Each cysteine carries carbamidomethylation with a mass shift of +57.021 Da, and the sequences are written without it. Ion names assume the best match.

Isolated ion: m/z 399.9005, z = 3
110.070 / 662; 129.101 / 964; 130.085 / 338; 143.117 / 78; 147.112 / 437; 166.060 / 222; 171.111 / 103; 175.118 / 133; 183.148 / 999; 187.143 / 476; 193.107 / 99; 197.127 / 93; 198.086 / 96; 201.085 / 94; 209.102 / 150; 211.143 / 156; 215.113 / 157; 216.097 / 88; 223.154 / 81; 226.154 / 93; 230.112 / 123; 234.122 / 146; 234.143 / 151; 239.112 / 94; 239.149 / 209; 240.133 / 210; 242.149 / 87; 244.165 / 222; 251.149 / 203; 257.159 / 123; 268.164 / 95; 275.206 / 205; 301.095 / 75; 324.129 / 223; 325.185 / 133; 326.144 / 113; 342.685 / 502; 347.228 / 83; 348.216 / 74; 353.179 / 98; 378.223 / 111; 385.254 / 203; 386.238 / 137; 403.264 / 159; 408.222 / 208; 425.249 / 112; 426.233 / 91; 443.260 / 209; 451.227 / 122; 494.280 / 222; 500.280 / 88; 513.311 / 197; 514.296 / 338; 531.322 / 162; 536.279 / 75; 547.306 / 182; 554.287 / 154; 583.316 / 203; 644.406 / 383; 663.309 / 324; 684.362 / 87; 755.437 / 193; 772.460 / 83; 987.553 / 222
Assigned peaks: 147.112: y1 +K | 275.206: y2 +K | 403.264: y3 +Q | 531.322: y4 +Q | 644.406: y5 +L | 772.460: y6 +Q | 987.553: y9 +GGT | 494.280: y9++ | 211.143: b2 +PI | 268.164: b3 +G | 325.185: b4 +G | 426.233: b5 +T | 554.287: b6 +Q | 129.101: y1-H2O | 130.085: y1-NH3 | 385.254: y3-H2O | 386.238: y3-NH3 | 513.311: y4-H2O | 514.296: y4-NH3 | 755.437: y6-NH3 | 378.223: y6-NH3++ | 408.222: b5-H2O | 536.279: b6-H2O | 183.148: a2 | 198.086: int. GGT-H2O | 216.097: int. GGT
Leading candidate: PIGGTQLQQKK
Match confidence: 0.99
Runners-up: none in contention
Calculated monoisotopic mass: 1196.6877 Da
Precursor error: -6.7 ppm
Backbone bonds with an ion: 9 of 10
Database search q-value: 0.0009
Order taken from the database: P1-I2

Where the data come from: Taxonomy: Flavobacterium johnsoniae UW101. Sample conditions: strain: UW101; material: soluble fraction; extract: SDS-PAGE gel bands, trypsin digest. Proteolysis: trypsin. The mass spectrometer was Orbitrap Fusion Lumos.